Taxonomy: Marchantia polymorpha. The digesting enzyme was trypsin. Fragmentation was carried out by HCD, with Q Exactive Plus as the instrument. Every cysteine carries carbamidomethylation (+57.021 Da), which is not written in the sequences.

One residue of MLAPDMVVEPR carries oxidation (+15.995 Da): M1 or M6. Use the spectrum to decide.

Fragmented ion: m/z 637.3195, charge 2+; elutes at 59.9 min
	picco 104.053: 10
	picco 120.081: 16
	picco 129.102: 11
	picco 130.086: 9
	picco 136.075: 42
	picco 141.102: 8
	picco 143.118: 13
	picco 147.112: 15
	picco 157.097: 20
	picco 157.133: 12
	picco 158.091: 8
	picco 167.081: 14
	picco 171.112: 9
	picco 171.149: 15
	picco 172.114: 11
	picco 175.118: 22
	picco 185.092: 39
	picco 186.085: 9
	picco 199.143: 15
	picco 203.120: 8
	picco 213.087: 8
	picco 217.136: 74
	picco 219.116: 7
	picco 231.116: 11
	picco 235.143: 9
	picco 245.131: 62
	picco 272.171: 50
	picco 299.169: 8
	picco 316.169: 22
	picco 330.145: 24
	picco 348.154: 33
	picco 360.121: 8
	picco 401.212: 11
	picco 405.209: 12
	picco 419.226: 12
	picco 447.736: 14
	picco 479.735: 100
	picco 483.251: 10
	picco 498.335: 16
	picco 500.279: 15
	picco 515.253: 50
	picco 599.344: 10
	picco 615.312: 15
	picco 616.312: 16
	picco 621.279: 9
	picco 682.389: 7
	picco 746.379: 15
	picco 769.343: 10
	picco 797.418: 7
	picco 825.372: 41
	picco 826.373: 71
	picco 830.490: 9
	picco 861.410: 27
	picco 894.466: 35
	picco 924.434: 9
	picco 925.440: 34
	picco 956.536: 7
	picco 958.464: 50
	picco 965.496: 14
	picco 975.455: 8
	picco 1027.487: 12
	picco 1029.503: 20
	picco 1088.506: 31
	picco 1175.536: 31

The modification resides on M6; written in full, MLAPDM[Oxidation]VVEPR. Fits M6, not M1: b2 at 245.131, y8 2+ at 479.735 and y9 2+ at 515.253.

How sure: near certain
Peak annotations: y1 at 175.118, y2 at 272.171, y3 at 401.212, y4 at 500.279, y5 at 599.344, y6 at 746.379, y7 at 861.410, y8 at 958.464, y8 2+ at 479.735, y9 at 1029.503, y9 2+ at 515.253, b2 at 245.131, b3 at 316.169, y1-NH3 at 158.091, y4-NH3 at 483.251, y6-CH4SO at 682.389, y7-CH4SO at 797.418, y8-CH4SO at 894.466, y8-CH4SO 2+ at 447.736, y9-CH4SO at 965.496, a2 at 217.136, internal VV-CO at 171.149, internal PD-CO at 185.092, internal VV at 199.143, internal PD at 213.087, internal PDM[Oxidation] at 360.121, immonium M at 104.053